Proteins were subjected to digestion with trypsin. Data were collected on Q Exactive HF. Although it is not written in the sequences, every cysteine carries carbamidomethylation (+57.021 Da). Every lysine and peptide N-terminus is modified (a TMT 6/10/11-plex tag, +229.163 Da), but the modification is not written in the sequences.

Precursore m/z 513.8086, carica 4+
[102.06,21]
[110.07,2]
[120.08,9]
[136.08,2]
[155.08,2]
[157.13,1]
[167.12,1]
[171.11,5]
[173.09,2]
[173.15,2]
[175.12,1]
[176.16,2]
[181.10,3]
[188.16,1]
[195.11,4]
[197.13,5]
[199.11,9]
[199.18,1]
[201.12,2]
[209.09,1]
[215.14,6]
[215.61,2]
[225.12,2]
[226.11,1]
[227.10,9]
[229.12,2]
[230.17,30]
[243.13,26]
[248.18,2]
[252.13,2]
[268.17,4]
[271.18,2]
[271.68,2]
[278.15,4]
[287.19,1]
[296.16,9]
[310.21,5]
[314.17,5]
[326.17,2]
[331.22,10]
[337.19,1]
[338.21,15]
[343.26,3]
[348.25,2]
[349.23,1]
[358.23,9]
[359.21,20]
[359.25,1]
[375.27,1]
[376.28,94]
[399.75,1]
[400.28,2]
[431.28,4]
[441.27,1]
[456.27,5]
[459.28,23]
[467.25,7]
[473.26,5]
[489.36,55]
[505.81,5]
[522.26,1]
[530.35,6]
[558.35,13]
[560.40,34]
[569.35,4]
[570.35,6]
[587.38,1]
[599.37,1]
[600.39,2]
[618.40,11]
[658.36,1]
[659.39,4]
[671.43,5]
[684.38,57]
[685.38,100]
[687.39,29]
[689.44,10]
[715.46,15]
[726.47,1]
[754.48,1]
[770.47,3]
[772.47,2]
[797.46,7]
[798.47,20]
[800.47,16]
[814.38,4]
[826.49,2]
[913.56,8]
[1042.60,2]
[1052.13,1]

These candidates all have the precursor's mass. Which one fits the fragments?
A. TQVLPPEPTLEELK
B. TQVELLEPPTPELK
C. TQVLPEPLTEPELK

TQVELLEPPTPELK, listed as B.

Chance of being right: 99%
Peak annotations:
376.28  y1
489.36  y2
618.40  y3
715.46  y4
358.23  y4²⁺
505.81  y7²⁺
331.22  b1
459.28  b2
558.35  b3
687.39  b4
800.47  b5
913.56  b6
1042.60  b7
359.25  y1-NH3
600.39  y3-H2O
349.23  y4-H2O²⁺
399.75  y5-H2O²⁺
441.27  b2-H2O
431.28  a2
530.35  a3
659.39  a4
772.47  a5
278.15  internal PPT-H2O
296.16  internal PPT
522.26  internal PPTPE
102.06  immonium E
230.17  tag ion